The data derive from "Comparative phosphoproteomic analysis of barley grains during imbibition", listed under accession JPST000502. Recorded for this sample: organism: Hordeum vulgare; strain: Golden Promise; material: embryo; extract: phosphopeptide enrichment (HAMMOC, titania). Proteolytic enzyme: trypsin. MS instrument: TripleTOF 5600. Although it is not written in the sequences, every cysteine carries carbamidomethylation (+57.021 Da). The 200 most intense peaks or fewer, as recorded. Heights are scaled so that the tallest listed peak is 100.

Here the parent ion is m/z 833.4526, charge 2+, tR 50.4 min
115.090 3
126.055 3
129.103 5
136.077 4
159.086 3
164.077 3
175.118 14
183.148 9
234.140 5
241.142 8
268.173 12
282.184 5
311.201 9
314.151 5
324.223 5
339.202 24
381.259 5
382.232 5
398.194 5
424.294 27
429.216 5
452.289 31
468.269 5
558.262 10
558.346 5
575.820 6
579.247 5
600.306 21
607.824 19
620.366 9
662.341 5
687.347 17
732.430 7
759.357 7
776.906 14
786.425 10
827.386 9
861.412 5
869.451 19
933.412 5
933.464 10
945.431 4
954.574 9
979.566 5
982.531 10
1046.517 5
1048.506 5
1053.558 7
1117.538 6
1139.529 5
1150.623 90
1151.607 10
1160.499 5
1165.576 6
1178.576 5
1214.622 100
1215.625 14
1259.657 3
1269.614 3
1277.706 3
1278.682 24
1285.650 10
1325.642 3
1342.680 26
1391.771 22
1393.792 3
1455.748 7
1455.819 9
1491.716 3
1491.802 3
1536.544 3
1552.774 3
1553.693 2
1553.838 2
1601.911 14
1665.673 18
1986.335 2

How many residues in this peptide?
16 residues in total.

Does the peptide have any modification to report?
Yes, the peptide is modified: oxidation on M9.

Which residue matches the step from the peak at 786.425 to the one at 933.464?
A gap of 147.039 fits methionine (M) with oxidation, residue mass 147.035.

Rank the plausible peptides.
LPLGAPALM[Oxidation]VSPQAER
Posterior probability: 99%

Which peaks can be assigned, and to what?
ion	m/z
y1	175.118
y5	600.306
y6	687.347
y7	786.425
y8	933.464
y9	1046.517
y11	1214.622
y11++	607.824
y12	1285.650
y13	1342.680
y14	1455.748
y15++	776.906
b3	324.223
b5	452.289
b7	620.366
b10	979.566
b15	1491.802
y8-CH4SO	869.451
y9-CH4SO	982.531
y11-CH4SO	1150.623
y13-CH4SO	1278.682
y13-NH3	1325.642
y14-CH4SO	1391.771
a2	183.148
a5	424.294
int. PLGA	339.202
int. PALM[Oxidation]	429.216
y11 iso1	1215.625

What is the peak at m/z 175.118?
mz=175.118; ion=y1; description=the last residue (R), charge 1+

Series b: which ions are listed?
b3, b5, b7, b10 and b15.

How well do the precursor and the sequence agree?
The error is -0.8 ppm relative to the theoretical m/z of 833.4533.